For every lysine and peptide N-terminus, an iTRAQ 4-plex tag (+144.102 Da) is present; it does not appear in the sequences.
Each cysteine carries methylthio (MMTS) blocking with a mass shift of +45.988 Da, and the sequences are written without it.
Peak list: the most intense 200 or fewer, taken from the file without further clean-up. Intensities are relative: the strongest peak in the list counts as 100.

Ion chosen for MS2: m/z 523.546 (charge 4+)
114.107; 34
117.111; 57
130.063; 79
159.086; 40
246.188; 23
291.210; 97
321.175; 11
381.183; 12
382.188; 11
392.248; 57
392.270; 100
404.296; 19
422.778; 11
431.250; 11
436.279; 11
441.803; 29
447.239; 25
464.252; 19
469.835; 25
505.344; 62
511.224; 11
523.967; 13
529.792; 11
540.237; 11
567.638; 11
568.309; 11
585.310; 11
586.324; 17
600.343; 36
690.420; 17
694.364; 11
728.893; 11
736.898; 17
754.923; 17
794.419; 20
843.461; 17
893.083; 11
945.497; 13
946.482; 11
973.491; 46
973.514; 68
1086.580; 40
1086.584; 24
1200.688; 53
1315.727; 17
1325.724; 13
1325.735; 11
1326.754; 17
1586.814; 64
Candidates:
#1 YRPPWELLWSNITK [0.99]
Calculated monoisotopic mass: 2090.1557 Da
Bonds covered: 7 of 13
Assigned peaks: reporter ion (114.107), reporter ion (117.111), y1 (291.210), b4-NH3²⁺ (321.175), y2 (392.270), a2 (436.279), b2-NH3 (447.239), y3 (505.344), b8²⁺ (600.343), b10²⁺ (736.898), a6 (945.497), b6 (973.491), b7 (1086.584), b11 (1586.814)

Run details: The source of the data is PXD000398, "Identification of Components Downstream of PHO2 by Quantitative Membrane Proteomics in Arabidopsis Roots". Sample from Arabidopsis thaliana. The study searched for proteins downstream of the ubiquitin-conjugating enzyme PHO2 in Arabidopsis roots. It used iTRAQ-labelled quantitative membrane proteomics, comparing wild type and the pho2 mutant under two phosphate growth conditions, with SCX-fractionated replicate sets. Recorded for this sample: material: root; fraction: SCX fraction 48. Digestion: trypsin. Run on TripleTOF 5600.